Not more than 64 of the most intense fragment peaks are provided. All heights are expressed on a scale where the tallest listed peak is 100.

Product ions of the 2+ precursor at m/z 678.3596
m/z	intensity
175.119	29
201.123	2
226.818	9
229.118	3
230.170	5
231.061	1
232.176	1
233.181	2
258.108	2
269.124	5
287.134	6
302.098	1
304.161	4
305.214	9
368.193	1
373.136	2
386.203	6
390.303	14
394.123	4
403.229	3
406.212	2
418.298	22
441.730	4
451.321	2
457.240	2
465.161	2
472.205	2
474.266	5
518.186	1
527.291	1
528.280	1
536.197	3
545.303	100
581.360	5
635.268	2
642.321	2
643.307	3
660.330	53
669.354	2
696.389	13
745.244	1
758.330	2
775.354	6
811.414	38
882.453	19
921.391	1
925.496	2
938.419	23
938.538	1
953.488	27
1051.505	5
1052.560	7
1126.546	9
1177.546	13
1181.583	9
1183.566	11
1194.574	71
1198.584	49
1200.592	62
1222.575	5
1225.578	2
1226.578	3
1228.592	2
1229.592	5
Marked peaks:
175.12: y1
201.12: int VE-28
229.12: int VE
231.06: int DD
258.11: int DAA
287.13: y2-17
302.10: int DDA
304.16: y2
305.21: intact tag
373.14: int DDAA
386.20: y3-17
390.30: a1
394.12: int YDD
403.23: y3
418.30: b1
457.24: y4-17
465.16: int YDDA
474.27: y4
527.29: y5-18
528.28: y5-17
545.30: y5
581.36: b2
642.32: y6-18
643.31: y6-17
660.33: y6
669.35: prec-18^2+
696.39: b3
758.33: y7-17
775.35: y7
811.41: b4
882.45: b5
921.39: y8-17
925.50: a6
938.42: y8
953.49: b6
1052.56: b7
Suggested sequence: [+304.2071]-IYDDAAVER (prob. 99%)
Monoisotopic mass: 1354.7053 Da | Precursor mass error: -0.5 ppm | Share of listed intensity explained: 59% | Bond coverage: 8 of 8 | Precursor neutral mass: 1354.705 Da | Order not fixed by the main ion series: none

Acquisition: The protein sample was treated with trypsin for digestion. MS used: Orbitrap Fusion Lumos.